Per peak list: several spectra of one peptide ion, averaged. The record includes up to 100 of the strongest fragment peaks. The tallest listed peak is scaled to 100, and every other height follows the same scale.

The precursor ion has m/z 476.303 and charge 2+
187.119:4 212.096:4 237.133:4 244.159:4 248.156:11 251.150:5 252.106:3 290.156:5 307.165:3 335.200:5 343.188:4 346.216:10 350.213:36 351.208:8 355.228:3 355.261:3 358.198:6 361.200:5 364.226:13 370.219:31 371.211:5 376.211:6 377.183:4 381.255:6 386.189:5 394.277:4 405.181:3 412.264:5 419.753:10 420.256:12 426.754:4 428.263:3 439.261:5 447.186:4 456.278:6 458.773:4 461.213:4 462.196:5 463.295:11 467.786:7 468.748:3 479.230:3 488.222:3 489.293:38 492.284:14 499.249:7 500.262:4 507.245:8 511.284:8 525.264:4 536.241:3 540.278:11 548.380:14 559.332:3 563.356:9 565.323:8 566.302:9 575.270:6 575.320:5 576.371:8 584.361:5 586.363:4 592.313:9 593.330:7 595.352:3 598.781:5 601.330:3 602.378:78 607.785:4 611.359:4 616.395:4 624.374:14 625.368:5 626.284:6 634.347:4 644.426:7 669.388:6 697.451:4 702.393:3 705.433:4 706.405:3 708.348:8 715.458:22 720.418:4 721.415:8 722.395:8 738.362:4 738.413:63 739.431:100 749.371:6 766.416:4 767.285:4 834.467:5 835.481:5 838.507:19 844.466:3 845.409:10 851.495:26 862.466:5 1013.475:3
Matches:
1. LVHLLQTK (confidence 99%)
Calculated mass: 950.5913 Da | Bonds covered: 6 of 7 | Stretches of unproven order: T7-K8
Peak annotations:
  248.156 y2
  376.211 y3
  489.293 y4
  602.378 y5
  739.431 y6
  370.219 y6++
  838.507 y7
  419.753 y7++
  350.213 b3
  463.295 b4
  576.371 b5
  358.198 y3-H2O
  584.361 y5-H2O
  721.415 y6-H2O
  722.395 y6-NH3
  548.380 a5
  467.786 precursor-NH3++
  237.133 int VH
  251.150 int HL
  343.188 int LQT
  355.228 int LLQ
  364.226 int HLL
  456.278 int LLQT
  492.284 int HLLQ

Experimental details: Sampled organism(s): Zea mays. Dissociation method: CID.